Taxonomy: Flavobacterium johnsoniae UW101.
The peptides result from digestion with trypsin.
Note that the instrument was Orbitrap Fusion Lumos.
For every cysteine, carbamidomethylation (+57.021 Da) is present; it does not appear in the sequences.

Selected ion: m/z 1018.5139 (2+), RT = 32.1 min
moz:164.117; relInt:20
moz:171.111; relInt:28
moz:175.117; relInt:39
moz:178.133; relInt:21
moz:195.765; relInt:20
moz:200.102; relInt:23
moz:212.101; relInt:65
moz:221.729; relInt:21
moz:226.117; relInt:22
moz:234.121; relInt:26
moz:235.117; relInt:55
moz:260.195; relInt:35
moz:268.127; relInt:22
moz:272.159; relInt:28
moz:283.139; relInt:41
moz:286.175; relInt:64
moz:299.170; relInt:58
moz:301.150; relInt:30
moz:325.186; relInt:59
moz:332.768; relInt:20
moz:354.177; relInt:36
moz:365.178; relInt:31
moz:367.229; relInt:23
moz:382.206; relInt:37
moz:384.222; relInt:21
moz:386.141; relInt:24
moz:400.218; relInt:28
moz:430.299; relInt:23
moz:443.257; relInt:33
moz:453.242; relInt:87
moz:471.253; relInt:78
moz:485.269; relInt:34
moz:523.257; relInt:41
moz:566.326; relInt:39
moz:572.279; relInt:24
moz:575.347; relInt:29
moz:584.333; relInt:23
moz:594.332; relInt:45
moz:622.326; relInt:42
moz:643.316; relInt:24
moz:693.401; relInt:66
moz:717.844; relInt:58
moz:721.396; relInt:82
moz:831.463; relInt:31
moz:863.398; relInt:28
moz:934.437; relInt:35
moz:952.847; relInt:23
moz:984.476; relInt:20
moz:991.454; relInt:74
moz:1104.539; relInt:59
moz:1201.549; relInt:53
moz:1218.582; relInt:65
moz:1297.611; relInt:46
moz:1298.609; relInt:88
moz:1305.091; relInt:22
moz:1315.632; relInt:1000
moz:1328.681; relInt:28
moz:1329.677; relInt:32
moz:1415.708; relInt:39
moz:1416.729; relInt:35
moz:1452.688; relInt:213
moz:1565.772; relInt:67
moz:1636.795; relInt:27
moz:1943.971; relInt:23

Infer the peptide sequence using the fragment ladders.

Given a precursor m/z of 1018.5139 and a charge of 2+, the neutral mass equals 2035.013 Da.

Reading from the C-terminal end, the y series starts at water plus a proton (19.018):
y1 175.117: +156.099 = R
y 572.279: +397.162 = an unresolved gap
y 643.316: +71.037 = A
y 863.398: +220.082 = a gap that fits G + Y (order open)
y 934.437: +71.039 = A
y 991.454: +57.017 = G
y 1104.539: +113.085 = L/I
y 1218.582: +114.043 = N
y 1315.632: +97.050 = P
y 1452.688: +137.056 = H
y 1565.772: +113.084 = L/I
End of the y ladder to MH+: 470.25 = an unresolved gap

The b series is read from the N-terminus and starts from a proton (1.007):
b2 171.111: +170.104 = a gap that fits A + V, or G + L/I (order open)
b3 299.170: +128.059 = Q
b4 400.218: +101.048 = T
b5 471.253: +71.035 = A
b6 584.333: +113.080 = L/I
b7 721.396: +137.063 = H

Putting the steps together: <gap 170.104>QTALHPNLGA<gap 220.082>A<gap 397.162>R. This is not a full sequence. L stands for leucine or isoleucine, which have the same mass.

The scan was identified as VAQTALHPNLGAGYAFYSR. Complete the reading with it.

- VA: calculated 170.106, observed 170.104
- GY: calculated 220.085, observed 220.082
- FYS: calculated 397.164, observed 397.162
Calculated mass 2035.028 Da; observed 2035.013 Da.

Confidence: very high
Assignments:
1315.632,y12
1452.688,y13
1298.609,y12-17
453.242,b5-18
721.396,b7
471.253,b5
991.454,y9
1565.772,y14
693.401,a7
212.101,int(PN)
1218.582,y11
286.175,int(TAL)
325.186,int(PNL)
1104.539,y10
717.844,y13-18^2
299.170,b3
235.117,int(HP)
1201.549,y11-17
1297.611,y12-18
283.139,int(AQT-18)
175.117,y1
566.326,b6-18
382.206,b4-18
934.437,y8
443.257,a5
301.150,int(AQT)
400.218,b4
171.111,b2
863.398,y7
572.279,y4
643.316,y5
200.102,int(AQ)
584.333,b6